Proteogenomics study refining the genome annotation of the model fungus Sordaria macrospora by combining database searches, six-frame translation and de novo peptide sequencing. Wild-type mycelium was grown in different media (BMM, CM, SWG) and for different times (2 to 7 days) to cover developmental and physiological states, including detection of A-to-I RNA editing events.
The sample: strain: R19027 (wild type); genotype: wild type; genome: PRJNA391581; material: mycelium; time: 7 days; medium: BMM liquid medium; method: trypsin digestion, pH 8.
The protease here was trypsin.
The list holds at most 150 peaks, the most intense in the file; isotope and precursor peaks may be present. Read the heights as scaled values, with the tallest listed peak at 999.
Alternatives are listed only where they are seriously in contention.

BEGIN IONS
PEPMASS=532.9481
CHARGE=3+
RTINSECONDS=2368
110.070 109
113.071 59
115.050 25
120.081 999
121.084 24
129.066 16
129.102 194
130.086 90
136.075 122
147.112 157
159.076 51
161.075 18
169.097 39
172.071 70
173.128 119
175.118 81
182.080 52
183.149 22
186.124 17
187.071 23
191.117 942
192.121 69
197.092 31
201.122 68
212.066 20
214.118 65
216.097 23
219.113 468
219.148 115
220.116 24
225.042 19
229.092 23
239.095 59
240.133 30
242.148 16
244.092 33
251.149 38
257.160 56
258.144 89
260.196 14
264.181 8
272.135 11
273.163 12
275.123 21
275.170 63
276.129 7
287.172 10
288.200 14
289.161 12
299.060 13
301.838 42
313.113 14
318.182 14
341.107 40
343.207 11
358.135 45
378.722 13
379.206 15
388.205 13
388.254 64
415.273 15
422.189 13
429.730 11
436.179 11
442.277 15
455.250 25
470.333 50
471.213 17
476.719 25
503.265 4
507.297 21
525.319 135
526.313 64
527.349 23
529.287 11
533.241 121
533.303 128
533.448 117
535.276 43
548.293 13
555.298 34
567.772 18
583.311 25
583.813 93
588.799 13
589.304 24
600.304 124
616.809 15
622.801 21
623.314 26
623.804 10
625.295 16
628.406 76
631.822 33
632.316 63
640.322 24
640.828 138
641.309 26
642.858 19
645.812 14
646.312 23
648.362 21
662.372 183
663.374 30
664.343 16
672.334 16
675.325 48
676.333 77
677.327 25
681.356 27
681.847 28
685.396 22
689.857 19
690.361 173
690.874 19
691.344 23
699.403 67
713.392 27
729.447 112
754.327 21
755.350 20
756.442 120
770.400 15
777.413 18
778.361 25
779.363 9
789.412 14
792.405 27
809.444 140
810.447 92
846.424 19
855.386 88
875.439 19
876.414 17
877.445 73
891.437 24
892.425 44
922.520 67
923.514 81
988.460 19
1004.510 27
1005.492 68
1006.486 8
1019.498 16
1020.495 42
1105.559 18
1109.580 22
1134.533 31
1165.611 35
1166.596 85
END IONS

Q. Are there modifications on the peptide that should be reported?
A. No, none to report.

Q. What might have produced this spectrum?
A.
#1 AFVNGGELFHHLQK, probability 0.99

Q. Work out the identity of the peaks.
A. 110.070 immonium H, 115.050 int(GG), 120.081 immonium F, 121.084 immonium F+i, 129.102 y1-H2O, 130.086 y1-NH3, 147.112 y1, 159.076 int(GE-CO), 172.071 int(NG), 186.124 int(VN-CO), 187.071 int(GE), 191.117 a2, 192.121 a2+i, 214.118 int(VN), 219.113 b2, 220.116 b2+i, 229.092 int(NGG), 242.148 int(LQ), 244.092 int(GGE), 251.149 int(HL), 257.160 y2-H2O, 258.144 y2-NH3, 275.123 int(HH), 275.170 y2, 276.129 int(HH)+i, 318.182 b3, 358.135 int(NGGE), 379.206 int(HLQ), 388.254 y3, 422.189 int(FHH), 525.319 y4, 535.276 int(LFHH), 583.311 y10^2, 631.822 y11-NH3^2, 640.322 y11^2, 662.372 y5, 663.374 y5+i, 681.356 y12-NH3^2, 689.857 y12^2, 792.405 y6-NH3, 809.444 y6, 810.447 y6+i, 922.520 y7, 1165.611 y10

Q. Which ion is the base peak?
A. Peak m/z 120.081 -> immonium F: the immonium ion of phenylalanine.

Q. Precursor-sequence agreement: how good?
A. Using the theoretical m/z of 532.9476, one obtains an error of +1.0 ppm.

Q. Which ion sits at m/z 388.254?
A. That's y3 at m/z 388.254, in other words the last 3 residues (LQK), charge 1+.